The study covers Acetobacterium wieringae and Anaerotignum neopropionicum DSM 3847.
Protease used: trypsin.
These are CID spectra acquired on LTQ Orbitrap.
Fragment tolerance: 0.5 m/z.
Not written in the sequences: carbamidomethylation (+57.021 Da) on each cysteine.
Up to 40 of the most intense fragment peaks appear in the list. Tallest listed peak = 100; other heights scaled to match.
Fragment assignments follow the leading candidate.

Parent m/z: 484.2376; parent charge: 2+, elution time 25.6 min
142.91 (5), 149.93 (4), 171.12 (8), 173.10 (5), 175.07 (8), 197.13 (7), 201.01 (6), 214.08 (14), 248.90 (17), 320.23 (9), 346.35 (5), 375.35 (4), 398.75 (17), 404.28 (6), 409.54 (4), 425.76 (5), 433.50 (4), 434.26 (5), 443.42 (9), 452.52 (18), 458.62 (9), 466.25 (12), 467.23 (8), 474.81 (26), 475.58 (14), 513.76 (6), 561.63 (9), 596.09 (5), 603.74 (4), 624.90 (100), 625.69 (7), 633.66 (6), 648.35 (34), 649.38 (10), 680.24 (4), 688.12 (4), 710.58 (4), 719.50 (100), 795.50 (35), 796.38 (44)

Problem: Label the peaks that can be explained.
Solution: 719.50 -> y6, 648.35 -> y5, 248.90 -> b2, 649.38 -> y5 13C, 320.23 -> b3, 561.63 -> y4, 175.07 -> y1, 375.35 -> y3

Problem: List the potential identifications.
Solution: TM[+15.9949]ASWLSR - firm

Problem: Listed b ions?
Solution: b2 and b3.

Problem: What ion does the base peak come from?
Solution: The ion y6 accounts for m/z 719.50: the last 6 residues (ASWLSR), charge 1+.

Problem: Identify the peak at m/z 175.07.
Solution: m/z 175.07 represents y1, namely the last residue (R), charge 1+.